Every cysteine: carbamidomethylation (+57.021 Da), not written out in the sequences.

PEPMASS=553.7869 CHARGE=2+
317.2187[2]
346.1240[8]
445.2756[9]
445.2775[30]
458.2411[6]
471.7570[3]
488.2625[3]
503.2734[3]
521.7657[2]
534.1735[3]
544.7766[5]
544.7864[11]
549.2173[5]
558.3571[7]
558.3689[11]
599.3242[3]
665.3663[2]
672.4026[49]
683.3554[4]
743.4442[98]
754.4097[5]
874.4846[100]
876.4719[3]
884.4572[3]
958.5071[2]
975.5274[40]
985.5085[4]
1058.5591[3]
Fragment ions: y3 (317.2187), b3-H2O (346.1240), y5 (445.2775), y10^2+ (488.2625), precursor-H2O^2+ (544.7864), b5 (549.2173), y6 (558.3571), y7 (672.4026), y8 (743.4442), y9 (874.4846), y10-NH3 (958.5071), y10 (975.5274)
Call: MTMANIGAGLK (confidence 0.99)
Elemental formula: C46H83N13O14S2 | Monoisotopic mass: 1105.5624 Da | Error: -2.8 ppm | Residues the ladder does not order: G7-A8, G9-K11

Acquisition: The protein sample was treated with trypsin for digestion. Tandem mass spectra were obtained on timsTOF HT.